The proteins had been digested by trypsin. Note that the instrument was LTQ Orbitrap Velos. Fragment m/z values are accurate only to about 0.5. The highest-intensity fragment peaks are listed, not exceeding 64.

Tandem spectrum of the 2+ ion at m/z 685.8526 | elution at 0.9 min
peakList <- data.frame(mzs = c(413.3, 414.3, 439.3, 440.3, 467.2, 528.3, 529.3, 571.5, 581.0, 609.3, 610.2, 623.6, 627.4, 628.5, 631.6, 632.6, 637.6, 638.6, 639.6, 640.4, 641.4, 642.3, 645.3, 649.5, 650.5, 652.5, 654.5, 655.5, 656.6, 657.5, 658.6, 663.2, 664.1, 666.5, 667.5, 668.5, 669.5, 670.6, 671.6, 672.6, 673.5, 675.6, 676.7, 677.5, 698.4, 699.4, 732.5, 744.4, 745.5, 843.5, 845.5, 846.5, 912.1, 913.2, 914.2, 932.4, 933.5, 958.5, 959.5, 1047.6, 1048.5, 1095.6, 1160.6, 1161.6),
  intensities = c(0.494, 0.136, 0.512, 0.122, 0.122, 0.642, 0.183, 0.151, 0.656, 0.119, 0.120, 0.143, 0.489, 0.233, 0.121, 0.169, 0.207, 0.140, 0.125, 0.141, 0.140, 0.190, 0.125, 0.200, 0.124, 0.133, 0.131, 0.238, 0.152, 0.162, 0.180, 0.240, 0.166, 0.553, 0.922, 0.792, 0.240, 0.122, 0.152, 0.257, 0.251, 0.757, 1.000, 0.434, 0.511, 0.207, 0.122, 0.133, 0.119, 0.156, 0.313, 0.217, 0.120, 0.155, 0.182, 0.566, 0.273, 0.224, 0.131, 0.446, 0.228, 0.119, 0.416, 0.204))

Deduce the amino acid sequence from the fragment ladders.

Precursor neutral mass is 1369.691 Da (m/z 685.8526, charge state 2+).

The y ions, taken from the C-terminus, build up from water plus a proton (19.018):
y ion 413.3: +394.3 = residues left unassigned
y ion 528.3: +115.0 = D
y ion 627.4: +99.1 = V
y ion 698.4: +71.0 = A
y ion 845.5: +147.1 = F
y ion 932.4: +86.9 = S
y ion 1047.6: +115.2 = D
y ion 1160.6: +113.0 = L/I
Spacing between the final y ion and MH+: 210.1 = possibly L/I + P (order not shown)

b-ion series, N-terminus onward, starting at 1.007 (a proton):
b ion 439.3: +438.3 = residues left unassigned
b ion 744.4: +305.1 = residues left unassigned
b ion 843.5: +99.1 = V
b ion 958.5: +115.0 = D
b ion 1095.6: +137.1 = H
(MH+ - H2O) less the final b ion: 257.1 = possibly A + W, or C(+57.02) + P, or E + K/Q, or R + T (order not shown)

From these steps alone: {210.1}LDSFAVDH{257.1}. Any L could be I.

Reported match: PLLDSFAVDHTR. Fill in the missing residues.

PL accounts for the 210.1 gap (calc. 210.137).
TR accounts for the 257.1 gap (calc. 257.149).
Total: 1369.699 Da calculated, 1369.691 Da from the precursor.

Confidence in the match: 0.99
Peak labels: 413.3 y3 | 528.3 y4 | 627.4 y5 | 698.4 y6 | 845.5 y7 | 932.4 y8 | 1047.6 y9 | 1160.6 y10 | 581.0 y10++ | 637.6 y11++ | 439.3 b4 | 744.4 b7 | 843.5 b8 | 958.5 b9 | 1095.6 b10 | 676.7 prec-H2O++ | 414.3 y3 M+1 | 440.3 b4 M+1 | 529.3 y4 M+1 | 628.5 y5 M+1 | 699.4 y6 M+1 | 846.5 y7 M+1 | 933.5 y8 M+1 | 959.5 b9 M+1 | 1048.5 y9 M+1 | 1161.6 y10 M+1